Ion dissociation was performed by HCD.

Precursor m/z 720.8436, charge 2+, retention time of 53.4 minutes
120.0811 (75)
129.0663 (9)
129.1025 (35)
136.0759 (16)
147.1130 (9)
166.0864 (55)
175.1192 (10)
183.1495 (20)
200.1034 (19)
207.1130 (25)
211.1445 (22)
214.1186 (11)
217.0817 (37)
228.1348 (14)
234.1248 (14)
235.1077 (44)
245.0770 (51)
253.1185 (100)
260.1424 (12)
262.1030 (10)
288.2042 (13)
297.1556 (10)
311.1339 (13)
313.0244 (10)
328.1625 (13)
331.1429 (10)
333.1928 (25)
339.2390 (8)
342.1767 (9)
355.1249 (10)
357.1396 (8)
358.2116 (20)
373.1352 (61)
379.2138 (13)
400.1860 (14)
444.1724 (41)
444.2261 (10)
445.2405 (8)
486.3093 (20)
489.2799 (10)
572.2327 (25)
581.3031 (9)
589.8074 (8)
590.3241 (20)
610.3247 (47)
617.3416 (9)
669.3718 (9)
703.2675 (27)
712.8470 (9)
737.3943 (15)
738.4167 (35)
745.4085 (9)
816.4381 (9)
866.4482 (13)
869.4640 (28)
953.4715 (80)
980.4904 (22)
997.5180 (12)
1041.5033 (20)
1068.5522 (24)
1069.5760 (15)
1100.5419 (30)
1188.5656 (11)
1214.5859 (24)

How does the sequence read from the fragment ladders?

Precursor at m/z 720.8436 and 2+, hence neutral mass 1439.673 Da.

The y-ion series, read from the C-terminus, with a start of 19.018 (water plus a proton):
y1 166.0864: +147.0686 = F
y2 253.1185: +87.0321 = S
y3 400.1860: +147.0675 = F
y5 610.3247: +210.1387 = a gap (could be L/I + P, in either order)
y6 738.4167: +128.0920 = K
y7 869.4640: +131.0473 = M
y8 997.5180: +128.0540 = Q
y9 1068.5522: +71.0342 = A
From the end of the y ladder to the whole peptide (MH+): 372.13 = a gap, left open

Series: b; read from: N-terminus; start: a proton (1.007):
b2 245.0770: +244.0697 = a gap (could be D + E, or M(+15.99) + P, in either order)
b3 373.1352: +128.0582 = Q
b4 444.1724: +71.0372 = A
b5 572.2327: +128.0603 = Q
b6 703.2675: +131.0348 = M
b 1041.5033: +338.2358 = a gap, left open
b 1188.5656: +147.0623 = F
Last b -> MH+ - H2O (whole peptide): 234.10 = a gap (could be A + Y, or F + S, or H + P, in either order)

So far the sequence reads <gap 244.0697>QAQMK<gap 210.1387>FSF, with masses in place of the unread parts.

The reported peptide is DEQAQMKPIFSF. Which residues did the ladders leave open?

Gap 244.0697 -> DE (244.070)
Gap 210.1387 -> PI (210.137)
Whole peptide: calculated 1439.676 Da, measured 1439.673.

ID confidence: 99%
Annotated peaks:
mz,ion
253.1185,y2
120.0811,immonium F
373.1352,b3
166.0864,y1
245.0770,b2
610.3247,y5
235.1077,y2-H2O
444.1724,b4
217.0817,a2
738.4167,y6
869.4640,y7
703.2675,b6
572.2327,b5
1068.5522,y9
211.1445,int PI
980.4904,y8-NH3
183.1495,int PI-CO
1041.5033,b9
486.3093,int KPIF
358.2116,int PIF
200.1034,int QA
400.1860,y3
328.1625,int QAQ
260.1424,int MK
997.5180,y8
1188.5656,b10
331.1429,int AQM
355.1249,b3-H2O
589.8074,y10-H2O^2+
339.2390,int KPI